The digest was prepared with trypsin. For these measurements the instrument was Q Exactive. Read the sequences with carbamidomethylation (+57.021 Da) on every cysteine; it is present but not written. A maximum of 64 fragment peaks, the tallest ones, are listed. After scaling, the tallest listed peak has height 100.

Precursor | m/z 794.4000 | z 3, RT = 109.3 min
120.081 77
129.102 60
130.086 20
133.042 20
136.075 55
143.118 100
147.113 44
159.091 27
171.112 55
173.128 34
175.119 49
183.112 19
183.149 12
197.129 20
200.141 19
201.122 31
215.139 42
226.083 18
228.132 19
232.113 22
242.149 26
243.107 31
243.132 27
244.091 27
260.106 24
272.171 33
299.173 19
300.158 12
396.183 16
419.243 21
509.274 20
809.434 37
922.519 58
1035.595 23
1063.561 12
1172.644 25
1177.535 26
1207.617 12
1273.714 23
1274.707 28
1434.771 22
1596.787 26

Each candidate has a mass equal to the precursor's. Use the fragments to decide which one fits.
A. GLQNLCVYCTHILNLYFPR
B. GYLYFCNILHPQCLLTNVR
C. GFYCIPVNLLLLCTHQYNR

(A)

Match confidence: 99%
Peaks accounted for: {"143.118": "a2", "120.081": "imm. F", "922.519": "y7", "136.075": "imm. Y", "171.112": "b2", "175.119": "y1", "809.434": "y6", "272.171": "y2", "243.107": "QN internal", "1274.707": "y10 iso1", "1596.787": "y12", "242.149": "LQ internal", "1172.644": "y9", "260.106": "CV internal", "1035.595": "y8", "1273.714": "y10", "232.113": "CV-28 internal", "419.243": "y3", "133.042": "imm. C(cam)", "509.274": "b5-17", "228.132": "NL internal", "299.173": "b3", "200.141": "NL-28 internal", "396.183": "b4-17"}